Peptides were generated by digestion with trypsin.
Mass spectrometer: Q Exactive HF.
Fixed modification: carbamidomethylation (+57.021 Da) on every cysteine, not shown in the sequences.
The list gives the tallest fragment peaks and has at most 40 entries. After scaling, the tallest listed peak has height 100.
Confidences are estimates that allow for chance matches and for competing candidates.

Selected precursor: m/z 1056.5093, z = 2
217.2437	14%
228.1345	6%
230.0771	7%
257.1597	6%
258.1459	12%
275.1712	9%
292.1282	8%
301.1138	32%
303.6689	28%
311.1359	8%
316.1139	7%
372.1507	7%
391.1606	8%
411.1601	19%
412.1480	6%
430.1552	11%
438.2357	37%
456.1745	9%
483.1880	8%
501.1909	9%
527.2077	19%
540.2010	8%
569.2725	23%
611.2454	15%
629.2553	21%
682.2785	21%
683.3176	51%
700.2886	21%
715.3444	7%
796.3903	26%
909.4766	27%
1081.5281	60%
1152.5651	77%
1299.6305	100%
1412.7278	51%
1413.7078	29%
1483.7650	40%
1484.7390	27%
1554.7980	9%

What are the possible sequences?
- GAAGGDEAALFAGDLLNMYQK - 0.99

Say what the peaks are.
m/z 228.1345: internal LN
m/z 230.0771: internal GGD
m/z 257.1597: y2-18
m/z 258.1459: y2-17
m/z 275.1712: y2
m/z 292.1282: internal YQ
m/z 301.1138: internal AGGD
m/z 316.1139: internal DEA
m/z 391.1606: internal FAGD
m/z 411.1601: b6-18
m/z 438.2357: y3
m/z 540.2010: b7-18
m/z 569.2725: y4
m/z 611.2454: b8-18
m/z 629.2553: b8
m/z 682.2785: b9-18
m/z 683.3176: y5
m/z 700.2886: b9
m/z 796.3903: y6
m/z 909.4766: y7
m/z 1081.5281: y9
m/z 1152.5651: y10
m/z 1299.6305: y11
m/z 1412.7278: y12
m/z 1483.7650: y13
m/z 1554.7980: y14